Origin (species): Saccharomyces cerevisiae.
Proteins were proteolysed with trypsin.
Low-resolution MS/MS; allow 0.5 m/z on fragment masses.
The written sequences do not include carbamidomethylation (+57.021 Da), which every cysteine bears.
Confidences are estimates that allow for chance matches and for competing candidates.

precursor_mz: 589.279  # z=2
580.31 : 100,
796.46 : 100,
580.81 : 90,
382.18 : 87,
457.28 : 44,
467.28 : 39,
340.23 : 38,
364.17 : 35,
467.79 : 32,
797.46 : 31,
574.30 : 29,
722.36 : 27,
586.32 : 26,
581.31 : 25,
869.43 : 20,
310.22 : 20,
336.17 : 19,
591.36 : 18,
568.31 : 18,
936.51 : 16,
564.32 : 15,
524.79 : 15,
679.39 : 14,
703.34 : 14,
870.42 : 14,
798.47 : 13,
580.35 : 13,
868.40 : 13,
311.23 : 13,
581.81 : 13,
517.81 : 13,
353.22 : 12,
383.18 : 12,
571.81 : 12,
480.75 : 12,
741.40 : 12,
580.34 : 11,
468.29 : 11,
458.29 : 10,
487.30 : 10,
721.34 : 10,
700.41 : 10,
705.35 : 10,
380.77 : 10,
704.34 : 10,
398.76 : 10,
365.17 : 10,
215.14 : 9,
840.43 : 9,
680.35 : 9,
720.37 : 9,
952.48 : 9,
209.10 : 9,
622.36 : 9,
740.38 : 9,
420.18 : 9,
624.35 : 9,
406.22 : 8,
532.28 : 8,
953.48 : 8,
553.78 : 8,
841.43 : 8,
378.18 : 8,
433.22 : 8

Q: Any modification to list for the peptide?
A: No modifications to list.

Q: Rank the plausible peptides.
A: EDHPLEFYK [secure, 99%]

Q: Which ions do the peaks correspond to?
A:
y2: 310.22
b3-H2O: 364.17
b3-H2O 13C: 365.17
b3: 382.18
b3 13C: 383.18
y6^2+: 398.76
y3: 457.28
y3 13C: 458.29
y7^2+: 467.28
y8^2+: 524.79
y4-H2O: 568.31
b5-H2O: 574.30
p-H2O^2+: 580.31
y4: 586.32
b6-H2O: 703.34
b6: 721.34
y6: 796.46
y6 13C: 797.46
b7: 868.40

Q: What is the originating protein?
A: Regulatory protein SIR3 (SIR3, P06701), residues 112 to 120.